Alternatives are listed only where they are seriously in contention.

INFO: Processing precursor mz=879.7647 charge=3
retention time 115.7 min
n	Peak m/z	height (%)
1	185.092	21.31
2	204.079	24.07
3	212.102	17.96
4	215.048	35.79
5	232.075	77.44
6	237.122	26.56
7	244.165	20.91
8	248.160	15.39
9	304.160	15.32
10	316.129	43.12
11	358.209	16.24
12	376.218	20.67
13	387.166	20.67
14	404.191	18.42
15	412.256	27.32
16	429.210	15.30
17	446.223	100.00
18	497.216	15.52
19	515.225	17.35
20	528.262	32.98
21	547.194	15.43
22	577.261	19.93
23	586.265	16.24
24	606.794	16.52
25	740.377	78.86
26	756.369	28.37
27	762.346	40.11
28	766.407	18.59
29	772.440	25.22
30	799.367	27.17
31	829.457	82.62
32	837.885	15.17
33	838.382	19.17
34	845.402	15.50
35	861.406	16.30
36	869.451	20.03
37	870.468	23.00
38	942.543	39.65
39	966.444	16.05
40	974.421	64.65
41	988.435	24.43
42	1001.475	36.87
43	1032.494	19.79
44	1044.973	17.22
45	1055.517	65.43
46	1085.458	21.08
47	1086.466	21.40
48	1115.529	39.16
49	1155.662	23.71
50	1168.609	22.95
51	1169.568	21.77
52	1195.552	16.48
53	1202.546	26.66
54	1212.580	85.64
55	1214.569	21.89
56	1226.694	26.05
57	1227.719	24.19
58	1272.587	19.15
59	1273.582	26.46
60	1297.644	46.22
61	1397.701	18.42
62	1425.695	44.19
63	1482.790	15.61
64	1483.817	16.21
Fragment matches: 244.165 is y2; 412.256 is y4; 740.377 is y7; 1115.529 is y11; 1212.580 is y12; 606.794 is y12^2; 756.369 is b6; 869.451 is b7; 1055.517 is b9; 528.262 is b9^2; 1168.609 is b10; 1297.644 is b11; 1425.695 is b12; 1195.552 is y12-NH3; 1397.701 is a12; 497.216 is internal-PC(+57.02)APA
Ranking:
* PREPFELGELEQPNGGFPC(+57.02)APAPK (0.90)
Modifications: carbamidomethylation on C19 | Calculated monoisotopic mass: 2636.2693 Da | Matched intensity: 31% | Cleavages seen: 10 of 23 | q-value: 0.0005 | Taxon: Mus musculus | Residues the ladder does not order: P1-E6, G8-E9, N14-F17, P18-A20, P21-A22, P23-K24

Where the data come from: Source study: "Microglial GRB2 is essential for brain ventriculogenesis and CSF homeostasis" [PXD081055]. The origin of the sample is Mus musculus. Recorded for this sample: material: whole brain; genotype: wild type (Grb2 fl/fl control). The digest was prepared with trypsin. MS2 spectra: HCD, acquired on Q Exactive Plus.